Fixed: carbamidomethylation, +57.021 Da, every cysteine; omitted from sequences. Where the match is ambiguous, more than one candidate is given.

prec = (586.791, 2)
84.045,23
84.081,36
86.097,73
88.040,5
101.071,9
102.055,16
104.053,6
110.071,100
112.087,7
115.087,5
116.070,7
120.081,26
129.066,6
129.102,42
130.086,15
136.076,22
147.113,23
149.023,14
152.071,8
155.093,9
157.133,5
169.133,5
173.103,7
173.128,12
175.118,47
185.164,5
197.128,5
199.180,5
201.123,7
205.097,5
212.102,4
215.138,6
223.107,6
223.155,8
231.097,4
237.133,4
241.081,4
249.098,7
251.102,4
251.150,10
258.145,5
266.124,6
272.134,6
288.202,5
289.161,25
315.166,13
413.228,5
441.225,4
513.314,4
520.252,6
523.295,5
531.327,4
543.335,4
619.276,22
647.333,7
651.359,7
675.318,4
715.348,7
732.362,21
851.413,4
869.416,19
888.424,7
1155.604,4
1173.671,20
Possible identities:
  FGVHLTNDNR: 99%
Chemical formula: C50H77N17O16
Backbone bonds with an ion: 6 of 9
From protein: Putative DNAj (Hsp40) homolog, subfamily C, member (G4V985)
Protein's organism: Schistosoma mansoni
Order taken from the database: F1-G2, T6-D8
Annotation:
86.097  immonium L/I
88.040  immonium D
110.071  immonium H
112.087  immonium R-NH3
120.081  immonium F
175.118  y1
197.128  int. LT-H2O
205.097  b2
215.138  int. LT
223.155  int. HL-CO
237.133  int. VH
251.150  int. HL
272.134  y2-NH3
289.161  y2
413.228  a4
441.225  b4
619.276  y5
732.362  y6
851.413  y7-H2O
869.416  y7

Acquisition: Taxonomy: Schistosoma mansoni. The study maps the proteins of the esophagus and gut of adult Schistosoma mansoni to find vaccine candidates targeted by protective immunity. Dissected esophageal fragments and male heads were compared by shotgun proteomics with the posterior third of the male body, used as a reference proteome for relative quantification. The sample: material: male posterior third (back end); time: adult, 45 days after mouse infection; sex: male. The protease used was trypsin.